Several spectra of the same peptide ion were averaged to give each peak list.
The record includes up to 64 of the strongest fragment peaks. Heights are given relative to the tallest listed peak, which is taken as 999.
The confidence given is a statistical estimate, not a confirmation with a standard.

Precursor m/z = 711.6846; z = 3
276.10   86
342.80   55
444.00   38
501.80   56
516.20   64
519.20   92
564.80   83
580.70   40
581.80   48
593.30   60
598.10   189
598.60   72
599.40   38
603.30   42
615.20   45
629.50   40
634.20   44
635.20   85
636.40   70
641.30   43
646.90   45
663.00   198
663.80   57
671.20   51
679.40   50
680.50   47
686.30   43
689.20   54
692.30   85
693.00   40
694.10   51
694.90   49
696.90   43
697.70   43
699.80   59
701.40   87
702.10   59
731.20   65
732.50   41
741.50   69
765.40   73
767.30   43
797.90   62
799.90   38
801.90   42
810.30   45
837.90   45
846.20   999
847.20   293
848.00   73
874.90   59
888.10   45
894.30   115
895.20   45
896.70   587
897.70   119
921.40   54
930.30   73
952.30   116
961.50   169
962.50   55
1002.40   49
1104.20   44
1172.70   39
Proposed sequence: (+42.01)-GLETPLRPPVHEMDNETR - very high, 99%
PTMs: acetylation on the N-terminus | Formula: C90H145N27O31S | Matched intensity: 45% | Bonds covered: 8 of 17 | Source protein: GTP cyclohydrolase 1 (folE, P0A6T5) | Residues: 19-36 | Order not shown by the fragments: G1-E3, P5-R7, P8-H11, N15-E16, T17-R18
Identified fragments: 276.10: y2, 519.20: y4, 598.10: y15+++, 634.20: y5, 635.20: b6-H2O or y16-H2O+++, 663.00: y11++, 765.40: y6, 846.20: y14++, 894.30: y7, 895.20: y7 iso1, 896.70: y15++, 952.30: y16-H2O++ or y16-NH3++

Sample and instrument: Species sampled: Escherichia coli. How were the ions fragmented? By CID. Expect fragment mass errors of up to 0.5 m/z.